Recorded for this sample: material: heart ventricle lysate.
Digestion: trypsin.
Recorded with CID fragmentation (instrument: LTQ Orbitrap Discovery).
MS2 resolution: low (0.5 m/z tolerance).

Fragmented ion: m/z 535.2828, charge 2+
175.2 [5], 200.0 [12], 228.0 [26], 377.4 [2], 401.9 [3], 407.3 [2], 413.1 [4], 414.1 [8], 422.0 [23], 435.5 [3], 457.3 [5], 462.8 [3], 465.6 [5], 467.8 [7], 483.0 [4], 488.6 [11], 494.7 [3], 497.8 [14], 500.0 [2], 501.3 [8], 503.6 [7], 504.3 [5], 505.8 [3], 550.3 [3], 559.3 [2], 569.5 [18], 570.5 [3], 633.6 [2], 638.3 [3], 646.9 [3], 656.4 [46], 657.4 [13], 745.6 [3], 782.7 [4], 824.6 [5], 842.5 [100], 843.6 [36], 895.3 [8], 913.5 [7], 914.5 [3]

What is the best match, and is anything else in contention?
#1 [+57.0215]-VAWSGSHIR (0.85)

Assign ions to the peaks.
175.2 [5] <y1+>, 200.0 [12] <a2+>, 228.0 [26] <b2+>, 377.4 [2] <n/a>, 401.9 [3] <n/a>, 407.3 [2] <y3-H2O+>, 413.1 [4] <n/a>, 414.1 [8] <b3+>, 422.0 [23] <y7++>, 435.5 [3] <n/a>, 457.3 [5] <y8++>, 462.8 [3] <n/a>, 465.6 [5] <n/a>, 467.8 [7] <n/a>, 483.0 [4] <n/a>, 488.6 [11] <n/a>, 494.7 [3] <n/a>, 497.8 [14] <n/a>, 500.0 [2] <n/a>, 501.3 [8] <b4+>, 503.6 [7] <n/a>, 504.3 [5] <n/a>, 505.8 [3] <n/a>, 550.3 [3] <n/a>, 559.3 [2] <n/a>, 569.5 [18] <y5+>, 570.5 [3] <y5+ M+1>, 633.6 [2] <n/a>, 638.3 [3] <y6-H2O+>, 646.9 [3] <n/a>, 656.4 [46] <y6+>, 657.4 [13] <y6+ M+1>, 745.6 [3] <n/a>, 782.7 [4] <n/a>, 824.6 [5] <y7-H2O+>, 842.5 [100] <y7+>, 843.6 [36] <y7+ M+1>, 895.3 [8] <b8+>, 913.5 [7] <y8+>, 914.5 [3] <y8+ M+1>

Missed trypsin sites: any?
None present.